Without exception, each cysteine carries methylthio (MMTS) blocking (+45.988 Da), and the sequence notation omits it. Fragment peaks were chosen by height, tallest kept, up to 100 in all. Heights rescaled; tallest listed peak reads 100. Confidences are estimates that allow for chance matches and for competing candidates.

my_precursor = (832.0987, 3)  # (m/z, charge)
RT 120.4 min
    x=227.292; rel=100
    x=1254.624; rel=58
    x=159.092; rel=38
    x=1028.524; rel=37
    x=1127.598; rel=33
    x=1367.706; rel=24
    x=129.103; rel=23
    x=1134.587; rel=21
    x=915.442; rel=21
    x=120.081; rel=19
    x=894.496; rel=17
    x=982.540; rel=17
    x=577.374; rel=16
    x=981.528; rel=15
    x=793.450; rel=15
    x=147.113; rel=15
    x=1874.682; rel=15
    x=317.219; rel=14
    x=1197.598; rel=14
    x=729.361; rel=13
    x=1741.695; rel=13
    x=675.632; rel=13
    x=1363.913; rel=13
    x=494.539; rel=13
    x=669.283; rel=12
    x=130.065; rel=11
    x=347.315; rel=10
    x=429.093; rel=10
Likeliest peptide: VKDEAWWLVLGDTSTSELFAVK
Confidence: very strong
Molecular formula: C116H176N26O35 | Precursor error: -2.0 ppm | Matched intensity: 63% | Bond coverage: 12 of 21 | Neutral mass: 2493.274 Da | Residues whose order the peaks leave open: V1-W6, D12-T13, S16-E17, L18-F19, A20-V21
Identified fragments:
m/z 1254.624: y12
m/z 159.092: imm W
m/z 1028.524: b8
m/z 1127.598: b9
m/z 1367.706: y13
m/z 129.103: y1-H2O
m/z 915.442: b7
m/z 120.081: imm F
m/z 894.496: y8
m/z 982.540: y9 13C
m/z 577.374: y5
m/z 981.528: y9
m/z 793.450: y7
m/z 147.113: y1
m/z 317.219: y3
m/z 1197.598: y11
m/z 729.361: b6

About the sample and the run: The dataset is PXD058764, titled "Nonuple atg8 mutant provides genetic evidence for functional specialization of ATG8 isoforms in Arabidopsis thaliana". The specimen is from Arabidopsis thaliana. Experimental condition: strain: Col-0; material: seedlings, 7-day-old; extract: streptavidin pull-down of biotinylated proteins, on-bead trypsin digest. Protease for the digest: trypsin. Which instrument and fragmentation? Orbitrap Exploris 480 and HCD.